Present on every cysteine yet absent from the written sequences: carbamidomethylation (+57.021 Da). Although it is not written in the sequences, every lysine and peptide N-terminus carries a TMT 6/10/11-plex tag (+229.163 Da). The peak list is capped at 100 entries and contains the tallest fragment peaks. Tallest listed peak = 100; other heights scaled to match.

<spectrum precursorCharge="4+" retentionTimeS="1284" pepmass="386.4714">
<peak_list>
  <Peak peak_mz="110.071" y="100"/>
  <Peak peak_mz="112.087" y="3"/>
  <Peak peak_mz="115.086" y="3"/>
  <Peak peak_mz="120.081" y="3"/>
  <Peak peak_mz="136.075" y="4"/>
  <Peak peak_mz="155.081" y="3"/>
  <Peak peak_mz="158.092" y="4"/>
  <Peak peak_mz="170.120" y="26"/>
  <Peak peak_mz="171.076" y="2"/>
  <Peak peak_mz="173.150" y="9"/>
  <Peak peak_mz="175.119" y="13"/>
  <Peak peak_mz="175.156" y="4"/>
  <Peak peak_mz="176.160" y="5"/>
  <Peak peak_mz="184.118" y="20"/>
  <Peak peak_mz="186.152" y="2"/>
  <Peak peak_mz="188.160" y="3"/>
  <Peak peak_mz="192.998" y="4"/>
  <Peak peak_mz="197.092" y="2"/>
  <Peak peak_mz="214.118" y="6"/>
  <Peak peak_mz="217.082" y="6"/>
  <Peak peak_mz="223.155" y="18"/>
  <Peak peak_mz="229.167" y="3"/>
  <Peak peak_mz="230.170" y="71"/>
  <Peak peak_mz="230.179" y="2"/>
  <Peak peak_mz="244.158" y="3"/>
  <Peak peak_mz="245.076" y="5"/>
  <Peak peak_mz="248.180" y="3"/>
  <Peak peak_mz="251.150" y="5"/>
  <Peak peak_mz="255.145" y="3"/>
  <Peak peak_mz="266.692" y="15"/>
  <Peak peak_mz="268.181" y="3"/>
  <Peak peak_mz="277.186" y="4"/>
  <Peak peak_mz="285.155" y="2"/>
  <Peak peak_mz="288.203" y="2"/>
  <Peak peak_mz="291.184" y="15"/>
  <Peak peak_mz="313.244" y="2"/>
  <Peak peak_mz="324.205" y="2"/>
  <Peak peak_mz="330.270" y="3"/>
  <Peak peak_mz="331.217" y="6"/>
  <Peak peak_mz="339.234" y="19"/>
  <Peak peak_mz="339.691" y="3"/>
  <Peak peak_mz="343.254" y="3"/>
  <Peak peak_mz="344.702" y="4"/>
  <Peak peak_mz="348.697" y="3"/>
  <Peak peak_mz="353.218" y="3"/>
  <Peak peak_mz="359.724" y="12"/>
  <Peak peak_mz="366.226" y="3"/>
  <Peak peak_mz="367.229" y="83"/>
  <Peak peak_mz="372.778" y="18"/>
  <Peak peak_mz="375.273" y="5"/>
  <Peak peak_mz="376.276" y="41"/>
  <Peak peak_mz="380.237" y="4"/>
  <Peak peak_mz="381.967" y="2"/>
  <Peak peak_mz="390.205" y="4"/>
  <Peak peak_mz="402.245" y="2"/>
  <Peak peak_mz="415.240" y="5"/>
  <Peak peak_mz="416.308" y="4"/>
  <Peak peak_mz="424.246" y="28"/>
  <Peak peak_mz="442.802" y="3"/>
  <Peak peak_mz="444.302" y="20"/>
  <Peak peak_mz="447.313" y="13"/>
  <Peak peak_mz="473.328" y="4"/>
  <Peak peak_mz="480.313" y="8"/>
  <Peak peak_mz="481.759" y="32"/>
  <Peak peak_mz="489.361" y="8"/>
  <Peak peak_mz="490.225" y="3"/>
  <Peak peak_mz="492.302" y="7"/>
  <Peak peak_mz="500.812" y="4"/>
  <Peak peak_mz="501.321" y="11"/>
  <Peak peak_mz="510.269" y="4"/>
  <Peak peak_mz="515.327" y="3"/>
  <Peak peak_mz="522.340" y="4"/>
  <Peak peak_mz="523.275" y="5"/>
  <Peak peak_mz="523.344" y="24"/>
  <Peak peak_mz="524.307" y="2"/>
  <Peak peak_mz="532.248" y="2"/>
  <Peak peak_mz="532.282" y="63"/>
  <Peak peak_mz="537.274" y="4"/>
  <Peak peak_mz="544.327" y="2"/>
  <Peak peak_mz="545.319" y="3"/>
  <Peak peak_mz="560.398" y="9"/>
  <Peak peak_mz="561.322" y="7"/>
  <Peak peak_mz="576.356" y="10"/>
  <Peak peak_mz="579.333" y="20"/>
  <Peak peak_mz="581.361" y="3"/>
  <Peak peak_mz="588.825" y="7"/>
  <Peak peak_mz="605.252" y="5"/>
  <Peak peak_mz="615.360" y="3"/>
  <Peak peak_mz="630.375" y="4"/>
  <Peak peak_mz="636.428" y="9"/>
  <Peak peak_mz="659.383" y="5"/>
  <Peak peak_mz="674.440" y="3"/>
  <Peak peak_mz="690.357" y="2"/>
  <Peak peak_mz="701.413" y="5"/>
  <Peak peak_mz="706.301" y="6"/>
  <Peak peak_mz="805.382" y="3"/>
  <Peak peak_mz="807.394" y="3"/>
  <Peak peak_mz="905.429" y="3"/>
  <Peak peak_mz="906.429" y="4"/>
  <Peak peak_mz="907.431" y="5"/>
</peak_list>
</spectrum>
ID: HITDEADRK, probability 99%
Mods: only the fixed ones; Monoisotopic mass: 1541.8567 Da; Error: -0.2 ppm; Explained intensity: 57%
Explained peaks: 110.071 -> imm(H), 367.229 -> b1, 230.170 -> cleaved tag, 532.282 -> y7(2+), 376.276 -> y1, 481.759 -> y6(2+), 424.246 -> y5(2+), 184.118 -> b1(2+), 339.234 -> a1, 291.184 -> b3(2+), 266.692 -> y2(2+), 359.724 -> y4(2+), 480.313 -> b2, 588.825 -> y8(2+), 217.082 -> TD internal, 245.076 -> DE internal, 523.275 -> y7-H2O(2+), 415.240 -> y5-H2O(2+), 701.413 -> y4-NH3, 630.375 -> y3-NH3, 339.691 -> b4-H2O(2+), 581.361 -> b3, 112.087 -> imm(R-NH3), 348.697 -> b4(2+), 381.967 -> parent-H2O(4+), 324.205 -> y3(2+)

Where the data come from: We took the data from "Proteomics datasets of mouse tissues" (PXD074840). The sample originates from Mus musculus. Recorded for this sample: strain: C57BL/6N; sex: male and female mixed in TMT set. Proteins were cut into peptides with trypsin. The peptide ions were fragmented by HCD; the mass spectrometer was Orbitrap Exploris 240.